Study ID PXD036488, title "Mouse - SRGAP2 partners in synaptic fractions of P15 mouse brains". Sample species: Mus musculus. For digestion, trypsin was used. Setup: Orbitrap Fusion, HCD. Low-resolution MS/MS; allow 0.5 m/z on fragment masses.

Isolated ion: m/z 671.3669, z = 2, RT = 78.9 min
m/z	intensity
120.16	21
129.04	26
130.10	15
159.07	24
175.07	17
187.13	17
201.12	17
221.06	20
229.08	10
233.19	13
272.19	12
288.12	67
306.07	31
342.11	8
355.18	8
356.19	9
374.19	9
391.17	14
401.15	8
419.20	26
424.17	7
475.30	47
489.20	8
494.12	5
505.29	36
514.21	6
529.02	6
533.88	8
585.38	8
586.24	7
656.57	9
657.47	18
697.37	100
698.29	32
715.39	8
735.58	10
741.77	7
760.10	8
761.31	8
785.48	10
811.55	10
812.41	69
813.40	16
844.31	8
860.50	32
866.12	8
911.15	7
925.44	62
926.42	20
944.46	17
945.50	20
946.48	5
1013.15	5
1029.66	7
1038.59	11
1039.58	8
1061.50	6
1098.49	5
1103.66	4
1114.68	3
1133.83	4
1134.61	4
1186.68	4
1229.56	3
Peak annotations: 175.07 is y1; 288.12 is y2; 201.12 is b2; 657.47 is b6
Assignment: EAQEAQRLQLR
Confidence: fairly confident
Molecular formula: C55H96N20O19
Precursor mass error: +2.4 ppm
Explained intensity: 11%
Cleavages seen: 4 of 10
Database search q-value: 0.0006
Protein: Paladin (Pald1, P70261)
Position in protein: 763-773
Protein's organism: Mus musculus
Residues whose order the peaks leave open: E1-A2, Q3-Q6, R7-Q9